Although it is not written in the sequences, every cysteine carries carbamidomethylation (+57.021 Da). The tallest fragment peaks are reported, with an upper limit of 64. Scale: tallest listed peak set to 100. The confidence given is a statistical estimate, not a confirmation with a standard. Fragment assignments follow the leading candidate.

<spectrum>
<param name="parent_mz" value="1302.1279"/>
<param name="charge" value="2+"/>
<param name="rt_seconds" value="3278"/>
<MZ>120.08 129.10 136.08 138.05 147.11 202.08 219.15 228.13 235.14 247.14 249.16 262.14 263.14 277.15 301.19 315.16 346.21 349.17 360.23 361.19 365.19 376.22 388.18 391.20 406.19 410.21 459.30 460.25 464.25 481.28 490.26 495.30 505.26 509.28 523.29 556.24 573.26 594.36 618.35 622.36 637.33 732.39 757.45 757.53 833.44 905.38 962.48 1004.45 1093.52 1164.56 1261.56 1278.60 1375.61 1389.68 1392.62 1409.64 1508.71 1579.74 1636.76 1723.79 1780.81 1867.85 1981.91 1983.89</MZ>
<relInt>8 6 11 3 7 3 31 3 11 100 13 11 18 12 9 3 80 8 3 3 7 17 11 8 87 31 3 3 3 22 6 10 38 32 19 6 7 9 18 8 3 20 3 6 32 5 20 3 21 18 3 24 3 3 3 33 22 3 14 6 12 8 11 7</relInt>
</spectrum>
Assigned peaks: y(1) +K (147.11), y(2) +D (262.14), y(3) +S (349.17), y(4) +G (406.19), y(5) +V (505.26), y(6) +L (618.35), y(7) +N (732.39), y(8) +T (833.44), y(9) +E (962.48), y(10) +M (1093.52), y(11) +A (1164.56), y(12) +N (1278.60), y(13) +M (1409.64), y(14) +V (1508.71), y(15) +A (1579.74), y(16) +G (1636.76), y(17) +S (1723.79), y(18) +G (1780.81), y(19) +S (1867.85), y(20) +N (1981.91), b(2) +VF (247.14), b(3) +V (346.21), b(4) +Y (509.28), b(5) +I (622.36), y(1)-H2O (129.10), y(4)-H2O (388.18), y(12)-NH3 (1261.56), y(13)-NH3 (1392.62), a(2) (219.15), a(4) (481.28), a(5) (594.36), int. NS (202.08), int. IN (228.13), int. VY-CO (235.14), int. YI-CO (249.16), int. VY (263.14), int. YI (277.15), int. INS (315.16), int. VYI (376.22), int. YIN (391.20), int. FVY (410.21), int. VYIN (490.26), int. FVYI (523.29), F immonium (120.08), Y immonium (136.08)
Interpretation: VFVYINSGSGAVMNAMETNLVGSDK (almost certain, 99%)
Modifications: none | Elemental formula: C112H179N29O38S2 | Calculated mass: 2602.2407 Da | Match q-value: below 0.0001 | Neutral mass: 2602.241 Da

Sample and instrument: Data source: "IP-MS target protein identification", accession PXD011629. Sample conditions: material: SDS-PAGE gel band of immunoprecipitate; treatment: immunoprecipitation with monoclonal antibody; extract: antibody pull-down, in-gel digest. The peptides result from digestion with trypsin. Spectra were acquired by HCD fragmentation.